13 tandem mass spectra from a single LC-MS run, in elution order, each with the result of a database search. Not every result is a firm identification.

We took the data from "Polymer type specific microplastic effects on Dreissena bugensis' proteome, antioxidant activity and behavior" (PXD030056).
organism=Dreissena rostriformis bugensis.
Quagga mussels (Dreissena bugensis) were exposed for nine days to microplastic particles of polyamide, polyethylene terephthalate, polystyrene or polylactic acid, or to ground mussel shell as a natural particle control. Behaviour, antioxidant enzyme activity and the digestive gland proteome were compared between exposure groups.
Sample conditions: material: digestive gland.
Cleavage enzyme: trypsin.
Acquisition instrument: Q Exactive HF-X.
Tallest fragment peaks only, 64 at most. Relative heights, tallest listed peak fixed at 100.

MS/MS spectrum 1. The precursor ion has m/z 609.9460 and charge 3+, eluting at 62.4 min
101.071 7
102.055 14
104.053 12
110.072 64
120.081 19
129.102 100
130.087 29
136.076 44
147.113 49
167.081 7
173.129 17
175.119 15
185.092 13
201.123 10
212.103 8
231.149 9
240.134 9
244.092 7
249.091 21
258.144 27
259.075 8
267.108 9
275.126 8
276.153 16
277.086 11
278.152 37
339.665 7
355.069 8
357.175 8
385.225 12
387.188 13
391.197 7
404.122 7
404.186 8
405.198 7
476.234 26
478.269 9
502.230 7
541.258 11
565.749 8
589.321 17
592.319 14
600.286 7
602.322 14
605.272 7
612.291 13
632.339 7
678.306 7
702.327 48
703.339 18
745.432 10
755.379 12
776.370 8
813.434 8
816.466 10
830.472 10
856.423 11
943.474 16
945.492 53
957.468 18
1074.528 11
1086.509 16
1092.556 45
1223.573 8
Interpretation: M[Oxidation]ESAGIHETTYNSIMK, probability 99%
Formula: C76H122N20O28S2; Precursor error: -0.9 ppm
Labelled peaks: y1 (147.113) | y2 (278.152) | y4 (478.269) | y5 (592.319) | y6 (755.379) | y7 (856.423) | y8 (957.468) | y9 (1086.509) | y10 (1223.573) | y10^2 (612.291) | y14^2 (776.370) | b2 (277.086) | y1-H2O (129.102) | y1-NH3 (130.087) | b2-H2O (259.075) | b6-CH4SO (541.258) | a2 (249.091) | imm. E (102.055) | imm. M (104.053) | imm. H (110.072) | imm. Y (136.076)

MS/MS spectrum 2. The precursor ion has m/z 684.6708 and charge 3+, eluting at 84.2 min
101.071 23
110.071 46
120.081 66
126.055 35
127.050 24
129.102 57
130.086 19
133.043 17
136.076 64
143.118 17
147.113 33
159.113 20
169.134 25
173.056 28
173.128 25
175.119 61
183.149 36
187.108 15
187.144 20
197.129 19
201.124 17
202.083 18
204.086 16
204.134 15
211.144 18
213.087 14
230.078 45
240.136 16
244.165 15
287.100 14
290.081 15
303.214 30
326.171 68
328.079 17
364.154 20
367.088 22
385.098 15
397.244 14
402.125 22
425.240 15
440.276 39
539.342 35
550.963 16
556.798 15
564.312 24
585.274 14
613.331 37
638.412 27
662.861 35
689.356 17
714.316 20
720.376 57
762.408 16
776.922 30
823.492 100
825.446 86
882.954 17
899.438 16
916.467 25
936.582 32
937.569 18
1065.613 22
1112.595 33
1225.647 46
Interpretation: GDNDPLDVC[Carbamidomethyl]EIGQVVHKR picked at isotope +1, probability 99%
Formula: C85H139N27O30S
Labelled peaks: y1 (175.119) | y2 (303.214) | y3 (440.276) | y4 (539.342) | y5 (638.412) | y7 (823.492) | y8 (936.582) | y9 (1065.613) | y10 (1225.647) | y10^2 (613.331) | y11^2 (662.861) | y12^2 (720.376) | y13^2 (776.922) | y14^2 (825.446) | y15^2 (882.954) | b2 (173.056) | b3 (287.100) | b4 (402.125) | b4-NH3 (385.098) | int. PL-CO (183.149) | int. DN-CO (202.083) | int. PL (211.144) | int. DP (213.087) | int. DN (230.078) | int. C[Carbamidomethyl]E (290.081) | int. DPL (326.171) | int. PLDV (425.240) | int. PLDVC[Carbamidomethyl] (585.274) | int. PLDVC[Carbamidomethyl]E (714.316) | imm. Q (101.071) | imm. H (110.071) | imm. C(cam) (133.043)

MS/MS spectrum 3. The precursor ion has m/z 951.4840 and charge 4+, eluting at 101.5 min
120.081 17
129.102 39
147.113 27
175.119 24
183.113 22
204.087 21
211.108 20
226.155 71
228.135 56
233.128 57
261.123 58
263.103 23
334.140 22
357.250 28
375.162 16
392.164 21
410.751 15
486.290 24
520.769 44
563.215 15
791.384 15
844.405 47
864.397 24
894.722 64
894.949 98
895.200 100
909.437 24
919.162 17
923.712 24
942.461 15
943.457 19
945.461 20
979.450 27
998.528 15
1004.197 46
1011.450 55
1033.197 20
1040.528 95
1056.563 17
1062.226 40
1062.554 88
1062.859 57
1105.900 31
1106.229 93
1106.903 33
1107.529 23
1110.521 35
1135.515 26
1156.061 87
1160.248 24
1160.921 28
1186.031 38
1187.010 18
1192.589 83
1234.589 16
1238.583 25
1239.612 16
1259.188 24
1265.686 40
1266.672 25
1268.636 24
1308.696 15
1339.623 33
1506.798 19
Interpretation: no confident match

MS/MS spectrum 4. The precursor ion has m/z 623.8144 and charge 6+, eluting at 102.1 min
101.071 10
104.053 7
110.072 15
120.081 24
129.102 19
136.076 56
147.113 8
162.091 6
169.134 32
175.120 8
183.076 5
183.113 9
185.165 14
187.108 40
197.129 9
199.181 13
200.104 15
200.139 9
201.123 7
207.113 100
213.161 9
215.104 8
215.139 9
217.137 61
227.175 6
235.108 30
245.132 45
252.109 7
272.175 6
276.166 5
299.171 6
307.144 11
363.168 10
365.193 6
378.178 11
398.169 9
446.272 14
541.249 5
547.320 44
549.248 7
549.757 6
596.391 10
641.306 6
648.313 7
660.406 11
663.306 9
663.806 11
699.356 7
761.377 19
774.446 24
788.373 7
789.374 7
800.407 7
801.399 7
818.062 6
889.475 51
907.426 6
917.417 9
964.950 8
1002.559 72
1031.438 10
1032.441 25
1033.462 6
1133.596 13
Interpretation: SFYAQVIILNHPGEIKN[Deamidated]GYAPVLDC[Carbamidomethyl]HTAHIAC[Carbamidomethyl]K, probability 65%; alternatively SFYAQVIILN[Deamidated]HPGEIKNGYAPVLDC[Carbamidomethyl]HTAHIAC[Carbamidomethyl]K, probability 15%; alternatively SFYAQ[Deamidated]VIILNHPGEIKNGYAPVLDC[Carbamidomethyl]HTAHIAC[Carbamidomethyl]K, probability 5%
Labelled peaks (first sequence): y1 (147.113) | y2 (307.144) | y3 (378.178) | y6 (699.356) | y7 (800.407) | y9^2 (549.248) | y11^2 (663.306) | y13^2 (761.377) | y22^3 (818.062) | b2 (235.108) | b3 (398.169) | y1-H2O (129.102) | y14-NH3^2 (788.373) | a2 (207.113) | int. AQV (299.171) | int. YAQ (363.168) | int. LNH (365.193) | imm. Q (101.071) | imm. H (110.072) | imm. F (120.081) | imm. Y (136.076) | y11^2 iso1 (663.806)

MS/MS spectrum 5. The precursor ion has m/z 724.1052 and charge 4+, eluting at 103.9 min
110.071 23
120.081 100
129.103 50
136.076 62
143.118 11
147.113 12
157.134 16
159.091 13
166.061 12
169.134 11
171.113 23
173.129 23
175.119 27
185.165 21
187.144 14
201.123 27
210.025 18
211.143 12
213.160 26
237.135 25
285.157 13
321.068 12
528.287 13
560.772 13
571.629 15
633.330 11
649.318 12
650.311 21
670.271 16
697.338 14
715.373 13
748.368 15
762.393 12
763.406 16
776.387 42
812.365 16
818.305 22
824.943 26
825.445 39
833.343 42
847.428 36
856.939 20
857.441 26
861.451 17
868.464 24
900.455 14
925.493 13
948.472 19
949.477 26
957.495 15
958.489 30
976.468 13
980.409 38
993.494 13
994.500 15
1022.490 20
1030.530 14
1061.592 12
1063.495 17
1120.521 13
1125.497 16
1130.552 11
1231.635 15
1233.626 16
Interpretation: VHC[Carbamidomethyl]C[Carbamidomethyl]LYFISPTGHGLKPLDVEFM[Oxidation]R picked at isotope +1, probability 90%
Formula: C130H198N34O35S3
Labelled peaks: y1 (175.119) | y5 (697.338) | y6 (812.365) | y8 (1022.490) | y15^2 (856.939) | y15^3 (571.629) | y16^2 (900.455) | y18^2 (1030.530) | b2 (237.135) | b5 (670.271) | b6 (833.343) | b7 (980.409) | y5-CH4SO (633.330) | y15-CH4SO^2 (824.943) | y17-NH3^2 (948.472) | imm. H (110.071) | imm. F (120.081) | imm. Y (136.076) | y15-CH4SO^2 iso1 (825.445) | y15^2 iso1 (857.441)

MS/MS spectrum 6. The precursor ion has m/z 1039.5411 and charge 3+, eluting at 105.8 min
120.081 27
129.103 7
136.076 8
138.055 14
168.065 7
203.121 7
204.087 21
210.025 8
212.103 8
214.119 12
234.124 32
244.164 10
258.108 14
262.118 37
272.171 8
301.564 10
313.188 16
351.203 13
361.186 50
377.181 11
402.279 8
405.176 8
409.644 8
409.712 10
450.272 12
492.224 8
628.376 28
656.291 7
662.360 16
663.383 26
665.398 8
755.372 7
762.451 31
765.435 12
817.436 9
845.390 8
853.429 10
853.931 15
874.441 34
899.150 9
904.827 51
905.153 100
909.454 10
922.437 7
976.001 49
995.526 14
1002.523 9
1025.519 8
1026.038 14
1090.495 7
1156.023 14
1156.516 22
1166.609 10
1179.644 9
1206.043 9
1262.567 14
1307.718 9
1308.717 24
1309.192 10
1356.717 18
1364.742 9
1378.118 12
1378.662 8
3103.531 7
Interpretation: not identified

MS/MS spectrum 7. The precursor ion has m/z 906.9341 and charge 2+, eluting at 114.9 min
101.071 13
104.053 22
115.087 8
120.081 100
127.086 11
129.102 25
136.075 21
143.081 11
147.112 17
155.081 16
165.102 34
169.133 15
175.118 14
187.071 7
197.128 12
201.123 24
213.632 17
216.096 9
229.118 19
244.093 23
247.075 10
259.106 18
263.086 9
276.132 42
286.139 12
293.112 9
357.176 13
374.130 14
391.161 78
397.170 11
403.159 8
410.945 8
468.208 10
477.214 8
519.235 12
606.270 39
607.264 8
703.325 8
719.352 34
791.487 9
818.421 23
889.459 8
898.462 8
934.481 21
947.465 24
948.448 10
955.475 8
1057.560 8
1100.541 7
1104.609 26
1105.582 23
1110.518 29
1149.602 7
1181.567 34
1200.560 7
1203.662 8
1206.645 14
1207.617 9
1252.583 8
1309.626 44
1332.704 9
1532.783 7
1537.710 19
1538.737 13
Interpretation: no peptide assigned

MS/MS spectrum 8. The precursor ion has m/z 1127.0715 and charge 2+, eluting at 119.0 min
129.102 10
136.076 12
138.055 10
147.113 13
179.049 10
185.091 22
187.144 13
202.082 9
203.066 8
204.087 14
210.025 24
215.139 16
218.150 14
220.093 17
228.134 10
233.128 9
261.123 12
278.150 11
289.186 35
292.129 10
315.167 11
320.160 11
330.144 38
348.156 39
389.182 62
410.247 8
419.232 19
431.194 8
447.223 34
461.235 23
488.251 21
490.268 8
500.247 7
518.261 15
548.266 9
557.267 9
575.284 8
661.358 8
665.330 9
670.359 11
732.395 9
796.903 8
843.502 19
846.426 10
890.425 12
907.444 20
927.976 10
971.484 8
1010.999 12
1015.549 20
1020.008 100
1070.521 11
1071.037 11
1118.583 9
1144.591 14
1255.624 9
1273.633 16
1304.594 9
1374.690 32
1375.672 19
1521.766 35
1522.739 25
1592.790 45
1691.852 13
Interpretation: ITPSYVAFSE[Methyl]DGERLIGDAAK, probability 25%
Labelled peaks: y1 (147.113) | y2 (218.150) | y3 (289.186) | y5 (461.235) | y8 (843.502) | y11 (1144.591) | y13 (1374.690) | y14 (1521.766) | y15 (1592.790) | y15^2 (796.903) | y16 (1691.852) | y16^2 (846.426) | y17^2 (927.976) | y18^2 (971.484) | y19^2 (1020.008) | y20^2 (1070.521) | b2 (215.139) | b6 (661.358) | b7 (732.395) | y1-H2O (129.102) | y19-H2O^2 (1010.999) | a2 (187.144) | int. PS (185.091) | int. PSY-H2O (330.144) | int. PSY (348.156) | int. PSYV (447.223) | int. PSYVA (518.261) | int. PSYVAF (665.330) | imm. Y (136.076)

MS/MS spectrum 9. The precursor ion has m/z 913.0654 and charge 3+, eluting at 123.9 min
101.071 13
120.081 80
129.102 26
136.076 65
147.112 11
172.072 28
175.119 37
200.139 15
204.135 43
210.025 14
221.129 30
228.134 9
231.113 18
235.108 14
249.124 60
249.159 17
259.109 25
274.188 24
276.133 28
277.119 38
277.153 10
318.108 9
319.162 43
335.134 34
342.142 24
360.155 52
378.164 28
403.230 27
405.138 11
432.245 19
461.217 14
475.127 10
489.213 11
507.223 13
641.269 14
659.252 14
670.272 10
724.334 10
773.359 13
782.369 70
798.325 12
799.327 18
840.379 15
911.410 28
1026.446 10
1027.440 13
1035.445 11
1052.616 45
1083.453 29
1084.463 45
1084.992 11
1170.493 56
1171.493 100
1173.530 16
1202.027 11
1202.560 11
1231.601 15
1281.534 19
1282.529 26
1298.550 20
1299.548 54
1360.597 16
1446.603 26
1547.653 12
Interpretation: NGYSFVEFDDPRDADDAVYELN[Deamidated]GK, probability 90%
Formula: C120H169N29O45; Precursor error: -3.1 ppm
Labelled peaks: y1 (147.112) | y2 (204.135) | y3 (319.162) | y4 (432.245) | y14^2 (782.369) | y18^2 (1035.445) | y19^2 (1084.992) | y21^2 (1202.027) | b2 (172.072) | b3 (335.134) | y1-H2O (129.102) | y14-H2O^2 (773.359) | y18-H2O^2 (1026.446) | b3-NH3 (318.108) | b4-NH3 (405.138) | imm. F (120.081) | imm. Y (136.076)

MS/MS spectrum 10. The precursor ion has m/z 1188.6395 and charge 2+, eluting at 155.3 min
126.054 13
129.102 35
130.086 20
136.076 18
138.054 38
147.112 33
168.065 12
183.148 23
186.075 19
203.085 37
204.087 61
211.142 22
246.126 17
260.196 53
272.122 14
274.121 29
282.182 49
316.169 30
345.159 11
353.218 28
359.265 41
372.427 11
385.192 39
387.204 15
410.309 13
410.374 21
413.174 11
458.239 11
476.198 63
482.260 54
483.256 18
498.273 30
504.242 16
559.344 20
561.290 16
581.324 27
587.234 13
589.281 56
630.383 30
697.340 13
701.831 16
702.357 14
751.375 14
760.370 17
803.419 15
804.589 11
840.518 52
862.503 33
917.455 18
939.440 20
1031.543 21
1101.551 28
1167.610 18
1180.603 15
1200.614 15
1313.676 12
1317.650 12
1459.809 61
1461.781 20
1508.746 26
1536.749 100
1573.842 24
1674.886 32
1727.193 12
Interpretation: not identified

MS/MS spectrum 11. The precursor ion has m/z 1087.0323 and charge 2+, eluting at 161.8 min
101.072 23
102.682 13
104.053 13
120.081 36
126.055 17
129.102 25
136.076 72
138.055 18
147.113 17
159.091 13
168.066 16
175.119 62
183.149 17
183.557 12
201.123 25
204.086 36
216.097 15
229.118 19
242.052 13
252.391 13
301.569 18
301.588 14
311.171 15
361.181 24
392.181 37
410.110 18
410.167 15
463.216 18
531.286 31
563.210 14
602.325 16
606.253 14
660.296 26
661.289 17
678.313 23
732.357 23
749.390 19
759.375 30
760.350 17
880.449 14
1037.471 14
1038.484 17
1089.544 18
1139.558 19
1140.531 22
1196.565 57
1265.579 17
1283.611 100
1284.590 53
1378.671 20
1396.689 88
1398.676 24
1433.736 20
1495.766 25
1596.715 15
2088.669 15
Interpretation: DLYANTVLSGGTTMFAGIADR, probability 75%
Labelled peaks: y1 (175.119) | y3 (361.181) | y5 (531.286) | y6 (602.325) | y7 (749.390) | y8 (880.449) | y11 (1139.558) | y12 (1196.565) | y13 (1283.611) | y14 (1396.689) | y15 (1495.766) | b2 (229.118) | b3 (392.181) | b4 (463.216) | b6 (678.313) | y7-NH3 (732.357) | y13-H2O (1265.579) | y14-H2O (1378.671) | b6-H2O (660.296) | b6-NH3 (661.289) | b7-H2O (759.375) | b7-NH3 (760.350) | a2 (201.123) | int. NT (216.097) | imm. M (104.053) | imm. F (120.081) | imm. Y (136.076)

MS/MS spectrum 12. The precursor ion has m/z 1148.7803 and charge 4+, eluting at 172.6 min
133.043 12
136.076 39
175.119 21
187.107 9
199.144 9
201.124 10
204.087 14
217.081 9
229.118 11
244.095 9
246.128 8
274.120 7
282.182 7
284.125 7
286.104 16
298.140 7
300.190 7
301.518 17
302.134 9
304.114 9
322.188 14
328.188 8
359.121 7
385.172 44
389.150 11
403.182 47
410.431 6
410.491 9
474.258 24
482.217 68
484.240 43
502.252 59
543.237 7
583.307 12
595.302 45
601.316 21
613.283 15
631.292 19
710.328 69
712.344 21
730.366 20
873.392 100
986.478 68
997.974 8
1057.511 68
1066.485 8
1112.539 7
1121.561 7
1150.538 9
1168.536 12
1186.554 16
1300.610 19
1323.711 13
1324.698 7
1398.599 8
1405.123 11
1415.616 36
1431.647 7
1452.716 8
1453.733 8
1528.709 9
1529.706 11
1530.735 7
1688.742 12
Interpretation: VSDTVVEPYN[Deamidated]ATLSIHQLVENTDETFC[Carbamidomethyl]IDNEALYDIC[Carbamidomethyl]FR, probability 35%; alternatively VSDTVVEPYNATLSIHQLVEN[Deamidated]TDETFC[Carbamidomethyl]IDNEALYDIC[Carbamidomethyl]FR, probability 35%; alternatively VSDTVVEPYNATLSIHQLVENTDETFC[Carbamidomethyl]IDNEALYDIC[Carbamidomethyl]FR picked at isotope +1, probability 10%; alternatively VSDTVVEPYNATLSIHQ[Deamidated]LVENTDETFC[Carbamidomethyl]IDNEALYDIC[Carbamidomethyl]FR, probability 10%
Labelled peaks (first sequence): y1 (175.119) | y2 (322.188) | y3 (482.217) | y4 (595.302) | y5 (710.328) | y6 (873.392) | y7 (986.478) | y8 (1057.511) | y9 (1186.554) | y10 (1300.610) | y11 (1415.616) | y12 (1528.709) | y13 (1688.742) | b2 (187.107) | b3 (302.134) | b4 (403.182) | b5 (502.252) | b6 (601.316) | b7 (730.366) | y9-H2O (1168.536) | y11-NH3 (1398.599) | b3-H2O (284.125) | b4-H2O (385.172) | b5-H2O (484.240) | b6-H2O (583.307) | b7-H2O (712.344) | a5 (474.258) | int. VV (199.144) | int. TV (201.124) | int. DT (217.081) | int. VE (229.118) | int. EN (244.095) | int. C[Carbamidomethyl]I-CO (246.128) | int. C[Carbamidomethyl]I (274.120) | int. TVV-H2O (282.182) | int. SDT-H2O (286.104) | int. TVV (300.190) | int. SDT (304.114) | int. VVE (328.188) | int. DNE (359.121) | int. C[Carbamidomethyl]ID (389.150) | imm. C(cam) (133.043) | imm. Y (136.076) | y12 iso1 (1529.706)

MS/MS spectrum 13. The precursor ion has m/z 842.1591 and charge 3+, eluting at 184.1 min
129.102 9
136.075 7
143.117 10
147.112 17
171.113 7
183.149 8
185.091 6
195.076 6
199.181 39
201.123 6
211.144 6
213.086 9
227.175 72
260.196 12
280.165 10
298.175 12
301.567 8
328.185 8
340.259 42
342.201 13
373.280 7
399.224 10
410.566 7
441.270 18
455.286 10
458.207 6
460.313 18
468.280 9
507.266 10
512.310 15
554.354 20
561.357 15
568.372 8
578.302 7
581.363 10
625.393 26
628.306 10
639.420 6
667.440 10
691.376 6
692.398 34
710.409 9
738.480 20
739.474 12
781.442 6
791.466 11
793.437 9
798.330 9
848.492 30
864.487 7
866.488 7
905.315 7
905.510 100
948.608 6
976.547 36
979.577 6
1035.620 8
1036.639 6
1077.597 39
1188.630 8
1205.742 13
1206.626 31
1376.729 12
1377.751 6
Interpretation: LLLLDVAPLSLGIETAGGVMTSLIK, probability 99%
Formula: C115H202N26O34S; Precursor error: -1.7 ppm
Labelled peaks: y1 (147.112) | y2 (260.196) | y3 (373.280) | y4 (460.313) | y5 (561.357) | y6 (692.398) | y7 (791.466) | y8 (848.492) | y9 (905.510) | y10 (976.547) | y11 (1077.597) | y12 (1206.626) | y14 (1376.729) | b2 (227.175) | b3 (340.259) | b5 (568.372) | b6 (667.440) | b7 (738.480) | b9 (948.608) | b12 (1205.742) | y1-H2O (129.102) | y12-H2O (1188.630) | a2 (199.181) | int. VA-CO (143.117) | int. VA (171.113) | int. PL-CO (183.149) | int. LS (201.123) | int. PL (211.144) | int. PLS-H2O (280.165) | int. PLS (298.175) | int. LDV (328.185) | int. LLD (342.201) | int. LDVA (399.224) | int. LLDV (441.270) | int. LLLD (455.286) | int. PLSLG (468.280) | int. PLSLGI (581.363)